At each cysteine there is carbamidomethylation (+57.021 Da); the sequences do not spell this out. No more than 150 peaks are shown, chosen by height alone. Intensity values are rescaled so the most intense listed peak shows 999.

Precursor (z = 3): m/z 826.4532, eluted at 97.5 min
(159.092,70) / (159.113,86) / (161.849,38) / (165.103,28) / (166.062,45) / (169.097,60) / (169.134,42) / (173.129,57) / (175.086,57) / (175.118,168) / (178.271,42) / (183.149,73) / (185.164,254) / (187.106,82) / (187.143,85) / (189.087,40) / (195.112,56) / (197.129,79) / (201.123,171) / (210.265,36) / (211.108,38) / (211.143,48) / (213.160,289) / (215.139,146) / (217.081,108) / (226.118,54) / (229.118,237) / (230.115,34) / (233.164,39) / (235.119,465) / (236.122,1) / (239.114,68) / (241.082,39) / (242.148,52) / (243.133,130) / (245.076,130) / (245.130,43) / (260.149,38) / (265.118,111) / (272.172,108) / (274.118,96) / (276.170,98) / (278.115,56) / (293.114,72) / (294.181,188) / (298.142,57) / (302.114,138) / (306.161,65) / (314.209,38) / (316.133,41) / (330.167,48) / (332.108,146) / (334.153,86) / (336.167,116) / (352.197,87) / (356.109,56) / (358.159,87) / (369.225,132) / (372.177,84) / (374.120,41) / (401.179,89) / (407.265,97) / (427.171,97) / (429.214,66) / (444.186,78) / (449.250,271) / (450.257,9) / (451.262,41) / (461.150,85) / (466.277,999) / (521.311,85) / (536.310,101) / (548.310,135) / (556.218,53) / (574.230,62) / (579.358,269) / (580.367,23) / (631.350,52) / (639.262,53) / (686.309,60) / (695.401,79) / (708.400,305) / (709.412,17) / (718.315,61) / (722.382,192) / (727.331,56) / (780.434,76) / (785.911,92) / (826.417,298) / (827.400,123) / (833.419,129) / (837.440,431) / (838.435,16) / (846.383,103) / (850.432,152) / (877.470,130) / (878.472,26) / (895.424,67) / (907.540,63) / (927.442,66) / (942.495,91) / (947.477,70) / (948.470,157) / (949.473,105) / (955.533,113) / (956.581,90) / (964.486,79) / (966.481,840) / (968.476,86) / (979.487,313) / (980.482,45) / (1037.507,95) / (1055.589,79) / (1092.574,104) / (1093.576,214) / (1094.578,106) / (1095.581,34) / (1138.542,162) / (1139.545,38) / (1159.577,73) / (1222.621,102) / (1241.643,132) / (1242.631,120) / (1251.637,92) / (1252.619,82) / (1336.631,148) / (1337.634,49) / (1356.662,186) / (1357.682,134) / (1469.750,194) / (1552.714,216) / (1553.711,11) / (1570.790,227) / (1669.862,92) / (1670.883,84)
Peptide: VLFPHTLVTLDFKEEELPPPR, probability 0.99
Theoretical neutral mass: 2476.3366 Da
Precursor error: +0.5 ppm
Explained intensity: 38%
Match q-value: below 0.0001
Precursor neutral mass: 2476.338 Da
Order not shown by the fragments: V1-L2, F3-H5, F12-K13
Identified fragments: y(1) (175.118) | y(2) (272.172) | y(3) (369.225) | y(4) (466.277) | y(5) (579.358) | y(6) (708.400) | y(7) (837.440) | y(8) (966.481) | y(10) (1241.643) | y(11) (1356.662) | y(12) (1469.750) | y(13) (1570.790) | y(13)²⁺ (785.911) | y(14) (1669.862) | y(16)²⁺ (942.495) | b(2) (213.160) | b(6) (695.401) | b(8) (907.540) | y(3)-NH3 (352.197) | y(4)-NH3 (449.250) | y(8)-H2O (948.470) | a(2) (185.164) | int TLD (330.167) | int PHT (336.167) | int EEL (372.177) | int HTLV (451.262) | y(4)-NH3 M+1 (450.257) | y(5) M+1 (580.367) | y(8)-H2O M+1 (949.473)

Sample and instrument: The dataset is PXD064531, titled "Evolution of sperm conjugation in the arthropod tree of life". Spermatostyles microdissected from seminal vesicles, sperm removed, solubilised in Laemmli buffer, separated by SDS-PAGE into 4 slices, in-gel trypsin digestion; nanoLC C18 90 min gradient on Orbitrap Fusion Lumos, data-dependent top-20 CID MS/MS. Sample details: organism: Cuerna striata; material: spermatostyles (pooled from several males); extract: SDS-PAGE gel slice, in-gel tryptic digest; fraction: gel slice 2. Proteolytic enzyme: trypsin. Spectra were acquired on Orbitrap Fusion Lumos.